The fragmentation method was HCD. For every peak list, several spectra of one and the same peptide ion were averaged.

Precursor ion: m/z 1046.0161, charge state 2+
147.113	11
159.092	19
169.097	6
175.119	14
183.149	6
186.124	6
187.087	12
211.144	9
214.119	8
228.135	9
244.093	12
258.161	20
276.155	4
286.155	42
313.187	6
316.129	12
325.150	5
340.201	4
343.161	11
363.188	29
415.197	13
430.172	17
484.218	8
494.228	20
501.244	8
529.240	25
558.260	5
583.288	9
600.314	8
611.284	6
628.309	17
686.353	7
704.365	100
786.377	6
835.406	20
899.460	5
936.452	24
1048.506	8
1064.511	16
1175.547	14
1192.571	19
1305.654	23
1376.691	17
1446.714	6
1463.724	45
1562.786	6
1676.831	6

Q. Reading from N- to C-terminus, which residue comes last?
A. Residue: lysine (K).

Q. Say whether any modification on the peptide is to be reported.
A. No, there is none to report.

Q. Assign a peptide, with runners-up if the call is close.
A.
- VWENVSALQQTMPLMSEK: 0.99

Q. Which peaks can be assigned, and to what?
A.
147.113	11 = y_1
159.092	19 = imm W
169.097	6 = ?
175.119	14 = ?
183.149	6 = int PL-28
186.124	6 = int NV-28
187.087	12 = ?
211.144	9 = int PL
214.119	8 = int NV
228.135	9 = ?
244.093	12 = int EN
258.161	20 = a_2
276.155	4 = y_2
286.155	42 = b_2
313.187	6 = int ALQ
316.129	12 = int WE
325.150	5 = int ENV-18
340.201	4 = ?
343.161	11 = int ENV
363.188	29 = y_3
415.197	13 = b_3
430.172	17 = int WEN
484.218	8 = ?
494.228	20 = y_4
501.244	8 = a_4
529.240	25 = b_4
558.260	5 = int PLMSE
583.288	9 = ?
600.314	8 = a_5
611.284	6 = b_5-17
628.309	17 = b_5
686.353	7 = y_6-18
704.365	100 = y_6
786.377	6 = b_7
835.406	20 = y_7
899.460	5 = b_8
936.452	24 = y_8
1048.506	8 = ?
1064.511	16 = y_9
1175.547	14 = y_10-17
1192.571	19 = y_10
1305.654	23 = y_11
1376.691	17 = y_12
1446.714	6 = ?
1463.724	45 = y_13
1562.786	6 = y_14
1676.831	6 = y_15

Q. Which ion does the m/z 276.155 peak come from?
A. m/z 276.155 is assigned as y_2, that is, the last 2 residues (EK), charge 1+.

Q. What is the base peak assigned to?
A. The signal at m/z 704.365 corresponds to y_6, namely the last 6 residues (PLMSEK), charge 1+.

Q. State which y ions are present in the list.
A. y1, y2, y3, y4, y6, y7, y8, y9, y10, y11, y12, y13, y14 and y15.

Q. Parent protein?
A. Protease 3 (ptrA, P05458), residues 943 to 960.